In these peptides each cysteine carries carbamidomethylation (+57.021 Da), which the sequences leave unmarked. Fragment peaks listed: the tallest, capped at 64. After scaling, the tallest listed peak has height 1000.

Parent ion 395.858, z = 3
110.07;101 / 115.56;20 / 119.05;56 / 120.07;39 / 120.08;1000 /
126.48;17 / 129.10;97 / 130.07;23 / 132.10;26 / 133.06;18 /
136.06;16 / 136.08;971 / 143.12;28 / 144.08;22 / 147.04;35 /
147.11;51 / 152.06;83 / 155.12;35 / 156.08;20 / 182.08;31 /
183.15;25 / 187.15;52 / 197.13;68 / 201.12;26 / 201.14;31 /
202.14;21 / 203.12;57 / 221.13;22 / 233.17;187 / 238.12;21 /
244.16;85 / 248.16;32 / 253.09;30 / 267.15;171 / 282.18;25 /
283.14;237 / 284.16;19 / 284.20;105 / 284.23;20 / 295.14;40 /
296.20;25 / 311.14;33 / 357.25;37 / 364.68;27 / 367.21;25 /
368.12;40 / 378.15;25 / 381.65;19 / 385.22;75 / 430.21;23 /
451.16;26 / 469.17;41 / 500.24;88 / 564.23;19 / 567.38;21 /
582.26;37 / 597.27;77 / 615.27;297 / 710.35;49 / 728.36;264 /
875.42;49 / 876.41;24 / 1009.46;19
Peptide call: YFFIDDHTK, 99%
Elemental formula: C57H76N12O16 | Monoisotopic mass: 1184.5502 Da | Bonds covered: 7 of 8 | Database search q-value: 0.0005 | Species: Danio rerio | Precursor neutral mass: 1184.552 Da | Cleavage: one end was not made by the enzyme | Residues the ladder does not order: Y1-F2
Peaks accounted for: 147.11 = y(1); 248.16 = y(2); 385.22 = y(3); 500.24 = y(4); 615.27 = y(5); 728.36 = y(6); 364.68 = y(6)²⁺; 875.42 = y(7); 311.14 = b(2); 129.10 = y(1)-H2O; 367.21 = y(3)-H2O; 597.27 = y(5)-H2O; 710.35 = y(6)-H2O; 283.14 = a(2); 430.21 = a(3); 253.09 = int DH; 267.15 = int FF-CO; 295.14 = int FF; 368.12 = int DDH; 469.17 = int DDHT; 110.07 = H immonium; 120.08 = F immonium; 136.08 = Y immonium

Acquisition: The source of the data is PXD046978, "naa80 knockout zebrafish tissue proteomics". Origin (species): Danio rerio. Tissue lysis in NP-40 buffer, reduction/alkylation, protein aggregation capture on magnetic beads, trypsin/LysC digestion, C18 desalting; nanoLC 50 cm C18, 195 min gradient, Orbitrap Exploris 480 DDA Top15 HCD. Conditions of this sample: material: gut; genotype: wild type. Cleavage enzyme: trypsin. Note that the data were acquired on Orbitrap Exploris 480 with HCD fragmentation.